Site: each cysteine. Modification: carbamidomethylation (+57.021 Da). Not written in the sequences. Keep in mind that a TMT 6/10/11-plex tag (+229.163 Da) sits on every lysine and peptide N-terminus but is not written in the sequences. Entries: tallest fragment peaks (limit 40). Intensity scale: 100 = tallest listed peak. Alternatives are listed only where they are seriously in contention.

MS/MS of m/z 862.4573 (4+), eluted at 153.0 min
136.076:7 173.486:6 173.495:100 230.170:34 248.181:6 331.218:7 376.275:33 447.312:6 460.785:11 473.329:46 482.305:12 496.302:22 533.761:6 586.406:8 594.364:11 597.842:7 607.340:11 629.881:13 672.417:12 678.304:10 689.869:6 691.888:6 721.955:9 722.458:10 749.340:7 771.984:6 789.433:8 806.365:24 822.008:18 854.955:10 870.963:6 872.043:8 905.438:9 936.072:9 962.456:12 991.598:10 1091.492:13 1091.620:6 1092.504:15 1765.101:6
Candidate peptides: {"CSNSAGVGEPSEATEVTVVGDKLDIPK": "90%"}
Monoisotopic mass: 3445.8219 Da
Explained intensity: 48%
Observed mass: 3445.800 Da
Residues the ladder does not order: C1-S4, P10-T14, E15-V16, T17-V18, G20-D24
Assigned peaks: y1 +K = 376.275, y2 +P = 473.329, y3 +I = 586.406, y8++ = 672.417, y9++ +V = 721.955, y11++ +TV = 822.008, y13++ +EV = 936.072, b4 = 678.304, b5 +A = 749.340, b6 +G = 806.365, b7 +V = 905.438, b8 +G = 962.456, b9 +E = 1091.492, intact tag = 230.170, y9++ M+1 = 722.458, b9 M+1 = 1092.504

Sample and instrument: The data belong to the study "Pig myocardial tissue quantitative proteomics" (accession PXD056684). The sample comes from Sus scrofa domesticus. Recorded for this sample: strain: Large White; material: myocardial tissue. Enzyme: trypsin. Acquisition: HCD on Orbitrap Fusion.